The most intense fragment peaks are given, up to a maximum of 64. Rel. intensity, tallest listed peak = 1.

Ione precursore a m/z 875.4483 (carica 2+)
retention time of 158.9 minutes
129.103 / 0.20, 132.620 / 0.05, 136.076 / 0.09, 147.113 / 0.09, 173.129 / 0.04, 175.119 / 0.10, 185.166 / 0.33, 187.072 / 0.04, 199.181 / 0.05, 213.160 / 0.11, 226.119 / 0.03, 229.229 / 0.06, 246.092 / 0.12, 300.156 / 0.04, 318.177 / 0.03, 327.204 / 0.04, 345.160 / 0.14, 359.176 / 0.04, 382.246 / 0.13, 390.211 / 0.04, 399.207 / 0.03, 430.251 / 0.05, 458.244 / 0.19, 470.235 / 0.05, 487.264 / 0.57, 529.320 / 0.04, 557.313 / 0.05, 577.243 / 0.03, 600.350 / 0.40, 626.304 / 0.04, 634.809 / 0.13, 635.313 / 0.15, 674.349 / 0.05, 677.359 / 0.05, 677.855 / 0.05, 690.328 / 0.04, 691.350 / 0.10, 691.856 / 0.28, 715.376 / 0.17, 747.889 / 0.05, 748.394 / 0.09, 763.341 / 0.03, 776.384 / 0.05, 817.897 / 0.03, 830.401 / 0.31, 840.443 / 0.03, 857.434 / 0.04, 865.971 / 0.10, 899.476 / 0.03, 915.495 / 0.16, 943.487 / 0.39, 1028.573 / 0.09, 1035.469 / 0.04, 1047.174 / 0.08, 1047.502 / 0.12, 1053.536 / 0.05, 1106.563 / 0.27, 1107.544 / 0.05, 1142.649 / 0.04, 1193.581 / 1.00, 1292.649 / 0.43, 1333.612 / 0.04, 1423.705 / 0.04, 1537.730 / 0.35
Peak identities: 175.119 y1, 390.211 y3, 487.264 y4, 600.350 y5, 715.376 y6, 830.401 y7, 943.487 y8, 1193.581 y10, 1292.649 y11, 1537.730 y14, 213.160 b2, 327.204 b4, 458.244 b5, 557.313 b6, 470.235 y4-NH3, 185.166 a2, 430.251 a5, 529.320 a6, 246.092 GGM internal, 345.160 VGGM internal, 136.076 imm Y
Best candidate: LVGGMVSYLN(+0.98)DLPSQR
Posterior probability: 99%
Monoisotopic mass: 1748.8767 Da; Precursor error: +3.0 ppm; Matched intensity: 61%; Backbone bonds with an ion: 11 of 15; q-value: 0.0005; Measured neutral mass: 1748.882 Da

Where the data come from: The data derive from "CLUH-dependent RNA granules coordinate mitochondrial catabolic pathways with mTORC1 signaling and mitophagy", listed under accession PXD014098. The specimen is from Mus musculus. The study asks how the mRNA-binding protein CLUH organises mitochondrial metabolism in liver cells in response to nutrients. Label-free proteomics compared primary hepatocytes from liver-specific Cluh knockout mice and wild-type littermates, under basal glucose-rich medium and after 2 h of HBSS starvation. Proteins extracted in 4% SDS, acetone precipitated, reduced/alkylated, LysC/trypsin digested, SDB-RPS StageTip desalted; Easy nLC 1000 with 50 cm C18 column, 240 min gradient, Q Exactive Plus DDA top10 HCD; MaxQuant LFQ. Sample details: material: primary hepatocytes; genotype: liver-specific Cluh knockout. The peptides come from proteins digested with trypsin. The spectra were recorded with HCD fragmentation.